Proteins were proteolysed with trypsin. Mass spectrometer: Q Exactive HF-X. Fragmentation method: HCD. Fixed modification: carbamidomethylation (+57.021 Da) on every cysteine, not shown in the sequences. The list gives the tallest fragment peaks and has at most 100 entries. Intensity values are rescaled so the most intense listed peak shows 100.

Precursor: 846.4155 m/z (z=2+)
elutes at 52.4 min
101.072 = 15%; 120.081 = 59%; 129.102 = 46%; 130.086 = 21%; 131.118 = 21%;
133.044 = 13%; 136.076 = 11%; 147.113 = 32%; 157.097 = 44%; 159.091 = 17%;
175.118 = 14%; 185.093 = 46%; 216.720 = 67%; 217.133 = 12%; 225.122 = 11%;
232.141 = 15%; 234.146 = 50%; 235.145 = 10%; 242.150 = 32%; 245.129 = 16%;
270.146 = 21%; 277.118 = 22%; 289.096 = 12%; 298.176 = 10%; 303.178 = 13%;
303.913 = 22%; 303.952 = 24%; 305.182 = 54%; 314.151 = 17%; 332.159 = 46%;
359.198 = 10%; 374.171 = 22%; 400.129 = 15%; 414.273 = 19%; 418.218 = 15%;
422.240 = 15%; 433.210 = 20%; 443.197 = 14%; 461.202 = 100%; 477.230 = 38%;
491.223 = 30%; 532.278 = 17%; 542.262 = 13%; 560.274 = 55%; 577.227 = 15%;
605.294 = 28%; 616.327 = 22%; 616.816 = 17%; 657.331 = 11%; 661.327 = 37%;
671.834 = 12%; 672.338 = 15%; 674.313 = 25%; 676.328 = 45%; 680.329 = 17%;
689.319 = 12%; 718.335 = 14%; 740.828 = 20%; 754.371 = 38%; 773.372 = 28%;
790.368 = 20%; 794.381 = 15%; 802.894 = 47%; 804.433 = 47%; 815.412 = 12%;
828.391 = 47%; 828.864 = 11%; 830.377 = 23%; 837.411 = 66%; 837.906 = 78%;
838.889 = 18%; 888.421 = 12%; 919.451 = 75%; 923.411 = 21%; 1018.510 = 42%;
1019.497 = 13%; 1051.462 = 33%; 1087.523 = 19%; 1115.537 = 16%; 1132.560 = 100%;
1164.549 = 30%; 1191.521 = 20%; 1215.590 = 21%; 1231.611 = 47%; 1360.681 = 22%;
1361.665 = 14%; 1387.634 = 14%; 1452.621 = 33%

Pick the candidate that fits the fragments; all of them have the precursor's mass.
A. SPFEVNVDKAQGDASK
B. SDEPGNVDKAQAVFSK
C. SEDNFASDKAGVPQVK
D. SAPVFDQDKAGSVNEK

Best fit: A
Matched b and y ions: 25 for A, 4 for B, 3 for C and 3 for D.

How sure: 99%
Fragment ions: {"147.113": "y1+", "234.146": "y2+", "305.182": "y3+", "477.230": "y5+", "605.294": "y6+", "676.328": "y7+", "804.433": "y8+", "919.451": "y9+", "1018.510": "y10+", "1132.560": "y11+", "1231.611": "y12+", "616.327": "y12++", "1360.681": "y13+", "754.371": "y14++", "802.894": "y15++", "185.093": "b2+", "332.159": "b3+", "461.202": "b4+", "560.274": "b5+", "674.313": "b6+", "773.372": "b7+", "888.421": "b8+", "1087.523": "b10+", "1215.590": "b11+", "1387.634": "b13+", "129.102": "y1-H2O+", "130.086": "y1-NH3+", "1115.537": "y11-NH3+", "671.834": "y13-H2O++", "672.338": "y13-NH3++", "794.381": "y15-NH3++", "314.151": "b3-H2O+", "443.197": "b4-H2O+", "542.262": "b5-H2O+", "157.097": "a2+", "433.210": "a4+", "532.278": "a5+", "837.411": "p-H2O++", "837.906": "p-NH3++", "217.133": "int(PF-CO)", "245.129": "int(PF)", "277.118": "int(FE)", "374.171": "int(PFE)", "101.072": "immonium Q", "120.081": "immonium F"}